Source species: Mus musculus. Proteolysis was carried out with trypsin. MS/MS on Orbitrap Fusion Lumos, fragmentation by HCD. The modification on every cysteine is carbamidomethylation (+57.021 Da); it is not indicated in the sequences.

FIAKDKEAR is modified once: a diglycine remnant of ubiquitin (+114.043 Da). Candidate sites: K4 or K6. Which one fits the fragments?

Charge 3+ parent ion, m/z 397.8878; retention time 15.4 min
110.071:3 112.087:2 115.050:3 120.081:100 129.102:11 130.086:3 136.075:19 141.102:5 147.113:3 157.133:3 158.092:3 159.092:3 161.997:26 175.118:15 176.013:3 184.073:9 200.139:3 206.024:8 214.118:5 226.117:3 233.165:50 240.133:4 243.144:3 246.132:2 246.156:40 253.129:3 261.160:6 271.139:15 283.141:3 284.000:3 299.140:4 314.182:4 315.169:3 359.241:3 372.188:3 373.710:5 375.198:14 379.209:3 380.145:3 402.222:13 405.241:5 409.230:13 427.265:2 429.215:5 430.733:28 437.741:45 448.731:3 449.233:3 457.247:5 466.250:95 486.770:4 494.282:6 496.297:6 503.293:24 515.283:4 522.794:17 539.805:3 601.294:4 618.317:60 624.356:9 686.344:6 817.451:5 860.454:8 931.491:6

Modification at K4 explains y4+ at 503.293 and y5+ at 618.317; modification at K6 does not. K4 is the site: FIAK[GG]DKEAR.

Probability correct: 99%
Peaks accounted for: y1+ (175.12), y2+ (246.16), y3+ (375.20), y4+ (503.29), y5+ (618.32), y6+ (860.45), y6++ (430.73), y7+ (931.49), y7++ (466.25), y8++ (522.79), b2+ (261.16), b6+ (817.45), b6++ (409.23), y1-NH3+ (158.09), y4-H2O++ (243.14), y5-NH3+ (601.29), y7-H2O++ (457.25), b3-H2O+ (314.18), a2+ (233.17), int(IAK[GG]) (427.27), imm. R-NH3 (112.09), imm. F (120.08)